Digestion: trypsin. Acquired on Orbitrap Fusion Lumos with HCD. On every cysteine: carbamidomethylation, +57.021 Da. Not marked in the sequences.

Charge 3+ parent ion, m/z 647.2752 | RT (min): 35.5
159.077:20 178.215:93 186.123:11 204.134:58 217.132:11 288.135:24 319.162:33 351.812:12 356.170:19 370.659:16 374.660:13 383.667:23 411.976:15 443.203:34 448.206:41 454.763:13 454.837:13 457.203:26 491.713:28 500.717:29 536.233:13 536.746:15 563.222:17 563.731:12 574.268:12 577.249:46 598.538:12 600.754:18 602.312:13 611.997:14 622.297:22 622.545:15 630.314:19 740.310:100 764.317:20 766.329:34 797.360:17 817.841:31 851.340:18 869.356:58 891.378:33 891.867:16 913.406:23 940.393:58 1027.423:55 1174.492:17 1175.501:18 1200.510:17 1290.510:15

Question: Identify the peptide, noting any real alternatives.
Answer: GTFAHHDFSAEYEEDGK [0.99]

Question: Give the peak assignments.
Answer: [(204.134, "y2 +GK"), (319.162, "y3 +D"), (448.206, "y4 +E"), (577.249, "y5 +E"), (740.310, "y6 +Y"), (370.659, "y6^2"), (869.356, "y7 +E"), (940.393, "y8 +A"), (1027.423, "y9 +S"), (1174.492, "y10 +F"), (817.841, "y14^2"), (891.378, "y15^2 +F"), (159.077, "b2 +GT"), (766.329, "b7"), (383.667, "b7^2"), (913.406, "b8 +F"), (457.203, "b8^2"), (500.717, "b9^2 +S"), (536.233, "b10^2 +A"), (1200.510, "b11 +E"), (600.754, "b11^2"), (186.123, "y2-18"), (851.340, "y7-18"), (288.135, "b3-18"), (374.660, "b7-18^2"), (491.713, "b9-18^2"), (356.170, "internal FAH"), (1175.501, "y10 isotope")]